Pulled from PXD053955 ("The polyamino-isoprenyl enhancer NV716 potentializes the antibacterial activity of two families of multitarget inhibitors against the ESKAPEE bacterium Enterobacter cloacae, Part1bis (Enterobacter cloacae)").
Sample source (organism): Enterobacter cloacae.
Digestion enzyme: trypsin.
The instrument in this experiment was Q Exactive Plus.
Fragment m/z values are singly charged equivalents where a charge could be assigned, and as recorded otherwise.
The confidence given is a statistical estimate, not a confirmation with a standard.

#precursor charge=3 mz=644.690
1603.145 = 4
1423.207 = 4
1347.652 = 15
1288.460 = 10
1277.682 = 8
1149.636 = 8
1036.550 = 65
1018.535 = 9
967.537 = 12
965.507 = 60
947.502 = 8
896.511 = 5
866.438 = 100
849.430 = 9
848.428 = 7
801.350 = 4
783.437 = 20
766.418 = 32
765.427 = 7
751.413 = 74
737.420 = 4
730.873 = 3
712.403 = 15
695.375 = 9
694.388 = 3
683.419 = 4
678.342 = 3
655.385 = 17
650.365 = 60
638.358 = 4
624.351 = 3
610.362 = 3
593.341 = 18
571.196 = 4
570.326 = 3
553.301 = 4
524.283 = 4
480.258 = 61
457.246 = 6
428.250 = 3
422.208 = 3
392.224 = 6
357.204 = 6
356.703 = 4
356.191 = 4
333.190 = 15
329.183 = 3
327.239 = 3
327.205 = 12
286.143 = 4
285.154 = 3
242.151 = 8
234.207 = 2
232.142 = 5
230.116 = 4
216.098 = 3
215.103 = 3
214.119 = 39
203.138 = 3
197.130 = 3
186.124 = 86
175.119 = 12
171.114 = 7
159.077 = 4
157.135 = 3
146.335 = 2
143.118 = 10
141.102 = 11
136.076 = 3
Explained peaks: 175.119 y(1) +R | 232.142 y(2) +G | 333.190 y(3) +T | 480.258 y(4) +F | 593.341 y(5) +I | 650.365 y(6) +G | 751.413 y(7) +T | 866.438 y(8) +D | 965.507 y(9) +V | 1036.550 y(10) +A | 1149.636 y(11) +I | 1277.682 y(13) +GA | 214.119 b(2) +(+57.02)-GV | 327.205 b(3) +L | 428.250 b(4) +T | 655.385 b(6) +NL | 712.403 b(7) +G | 783.437 b(8) +A | 896.511 b(9) +I | 848.428 y(8)-H2O | 947.502 y(9)-H2O | 1018.535 y(10)-H2O | 524.283 b(5)-H2O | 638.358 b(6)-NH3 | 694.388 b(7)-H2O | 695.375 b(7)-NH3 | 765.427 b(8)-H2O | 766.418 b(8)-NH3 | 186.124 a(2) | 143.118 int. LG-CO | 159.077 int. TG | 171.114 int. LG | 215.103 int. VD | 216.098 int. TN | 242.151 int. LGA | 285.154 int. NLG | 286.143 int. AVD | 329.183 int. LTN | 356.191 int. NLGA
Top candidate: (+57.02)-GVLTNLGAIAVDTGIFTGR
Match confidence: low
Neutral mass: 1931.048 Da